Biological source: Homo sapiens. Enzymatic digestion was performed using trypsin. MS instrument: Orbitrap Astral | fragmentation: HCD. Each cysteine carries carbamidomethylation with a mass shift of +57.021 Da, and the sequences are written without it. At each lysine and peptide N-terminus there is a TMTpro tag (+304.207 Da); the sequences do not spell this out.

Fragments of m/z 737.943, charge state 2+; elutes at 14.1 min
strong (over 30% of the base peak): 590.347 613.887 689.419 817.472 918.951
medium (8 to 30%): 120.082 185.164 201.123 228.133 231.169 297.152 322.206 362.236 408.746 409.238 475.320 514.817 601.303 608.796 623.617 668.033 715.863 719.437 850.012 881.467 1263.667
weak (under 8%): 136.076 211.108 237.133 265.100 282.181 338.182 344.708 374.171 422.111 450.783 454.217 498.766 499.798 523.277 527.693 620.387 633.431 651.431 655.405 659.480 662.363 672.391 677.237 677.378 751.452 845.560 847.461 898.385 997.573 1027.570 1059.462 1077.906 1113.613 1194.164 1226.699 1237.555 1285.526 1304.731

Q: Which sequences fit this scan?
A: GIDVQQVSLVI
Chance of being right: 99%

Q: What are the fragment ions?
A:
231.169 → y(2)
362.236 → b(1)
475.320 → b(2)
590.347 → b(3)
689.419 → b(4)
817.472 → b(5)
1027.570 → b(7)-NH3
1113.613 → b(8)-H2O
1226.699 → b(9)-H2O

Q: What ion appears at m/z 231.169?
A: Ion y(2) is the peak at m/z 231.169: the last 2 residues (VI), charge 1+.